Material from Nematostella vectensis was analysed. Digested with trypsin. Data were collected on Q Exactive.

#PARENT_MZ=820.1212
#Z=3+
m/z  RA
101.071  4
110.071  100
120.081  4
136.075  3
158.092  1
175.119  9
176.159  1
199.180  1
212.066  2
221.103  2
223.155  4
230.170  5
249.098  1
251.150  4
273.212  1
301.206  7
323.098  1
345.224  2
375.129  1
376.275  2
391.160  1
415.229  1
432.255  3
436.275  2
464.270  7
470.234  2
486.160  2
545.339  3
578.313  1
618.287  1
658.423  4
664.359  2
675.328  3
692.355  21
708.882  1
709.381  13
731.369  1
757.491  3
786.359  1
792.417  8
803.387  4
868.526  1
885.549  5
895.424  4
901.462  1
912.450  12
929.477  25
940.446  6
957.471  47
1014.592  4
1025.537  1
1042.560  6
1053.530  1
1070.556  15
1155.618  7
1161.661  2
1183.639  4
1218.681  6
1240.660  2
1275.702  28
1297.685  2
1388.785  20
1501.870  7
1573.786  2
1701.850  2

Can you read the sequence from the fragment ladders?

Neutral precursor mass: 2457.342 Da, from m/z 820.1212 at charge 3+.

y fragments, read from the C-terminus, starting with one water and one proton (19.018):
y1 175.119: +156.101 = R
y3 345.224: +170.105 = possibly A + V, or G + L/I (order not shown)
y4 432.255: +87.031 = S
y5 545.339: +113.084 = L/I
y6 658.423: +113.084 = L/I
y7 757.491: +99.068 = V
y8 885.549: +128.058 = Q
y9 1014.592: +129.043 = E
y10 1161.661: +147.069 = F
y11 1218.681: +57.020 = G
y12 1275.702: +57.021 = G
y13 1388.785: +113.083 = L/I
y14 1501.870: +113.085 = L/I
What remains between the final y ion and the whole peptide (MH+)? 956.48 = a gap, not read here

The b ladder begins at 1.007 (a proton) and is read from the N-terminus:
b1 301.206: +300.199 = A with the terminal +229.16
b2 464.270: +163.064 = Y
b3 578.313: +114.043 = N
b4 692.355: +114.042 = N
b6 957.471: +265.116 = possibly H + Q (order not shown)
b7 1070.556: +113.085 = L/I
b8 1183.639: +113.083 = L/I
b9 1240.660: +57.021 = G
b10 1297.685: +57.025 = G
b12 1573.786: +276.101 = possibly E + F (order not shown)
b13 1701.850: +128.064 = Q

Putting the steps together: (+229.16)-AYNN<gap 265.116>LLGGFEQVLLS<gap 170.105>R. This is not a full sequence. L is written for L/I.

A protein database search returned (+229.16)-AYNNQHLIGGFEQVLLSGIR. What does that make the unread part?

Gap 265.116 -> QH (265.117)
Gap 170.105 -> GI (170.106)
The whole peptide comes to 2457.333 Da, against 2457.342 measured.

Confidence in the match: 99%
Explained peaks: imm. Q 101.071; imm. H 110.071; imm. F 120.081; imm. Y 136.075; y1-NH3 158.092; y1 175.119; int(HL-CO) 223.155; tag ion 230.170; int(HL) 251.150; a1 273.212; b1 301.206; y3 345.224; int(GGFE) 391.160; y4-NH3 415.229; y4 432.255; a2 436.275; b2 464.270; b6-H2O^2 470.234; y5 545.339; b3 578.313; y6 658.423; a4 664.359; b4-NH3 675.328; b4 692.355; y7 757.491; b5-NH3 803.387; y8-NH3 868.526; y8 885.549; a6 929.477; b6-NH3 940.446; b6 957.471; y9 1014.592; a7 1042.560; b7-NH3 1053.530; b7 1070.556; y10 1161.661; b8 1183.639; y11 1218.681; b9 1240.660; y12 1275.702; b10 1297.685; y13 1388.785; y14 1501.870; b12 1573.786; b13 1701.850